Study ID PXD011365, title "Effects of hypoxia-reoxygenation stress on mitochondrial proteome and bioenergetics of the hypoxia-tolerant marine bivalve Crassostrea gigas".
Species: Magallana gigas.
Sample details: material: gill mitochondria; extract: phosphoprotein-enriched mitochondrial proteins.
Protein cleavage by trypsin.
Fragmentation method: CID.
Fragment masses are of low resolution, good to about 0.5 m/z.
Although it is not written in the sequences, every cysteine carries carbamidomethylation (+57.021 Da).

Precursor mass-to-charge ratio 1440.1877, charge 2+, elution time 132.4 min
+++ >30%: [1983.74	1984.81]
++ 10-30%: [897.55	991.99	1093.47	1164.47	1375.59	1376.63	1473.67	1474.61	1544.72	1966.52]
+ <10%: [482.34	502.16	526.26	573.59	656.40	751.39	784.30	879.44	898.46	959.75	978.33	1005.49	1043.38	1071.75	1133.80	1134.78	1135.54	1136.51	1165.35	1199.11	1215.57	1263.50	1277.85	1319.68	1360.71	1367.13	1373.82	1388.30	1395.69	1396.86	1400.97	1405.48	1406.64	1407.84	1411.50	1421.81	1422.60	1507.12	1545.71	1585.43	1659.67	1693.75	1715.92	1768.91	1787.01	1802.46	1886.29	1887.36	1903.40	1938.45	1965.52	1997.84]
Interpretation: LQEIGDIQPPEDAPIVADEEEEWTR (almost certain)
Mods: none
Calculated monoisotopic mass: 2878.3509 Da
Intensity explained: 37%
Bond coverage: 11 of 24
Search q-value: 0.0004
Observed mass: 2878.361 Da
Labelled peaks: 656.40 = b6, 751.39 = b7-H2O, 879.44 = b8-H2O, 897.55 = b8, 898.46 = b8 13C, 978.33 = y7, 991.99 = y17^2+, 1093.47 = y8, 1164.47 = y9, 1165.35 = y9 13C, 1263.50 = y10, 1319.68 = y23^2+, 1376.63 = y11, 1406.64 = b13, 1473.67 = y12, 1474.61 = y12 13C, 1544.72 = y13, 1545.71 = y13 13C, 1659.67 = y14, 1715.92 = b16, 1768.91 = b17-H2O, 1787.01 = b17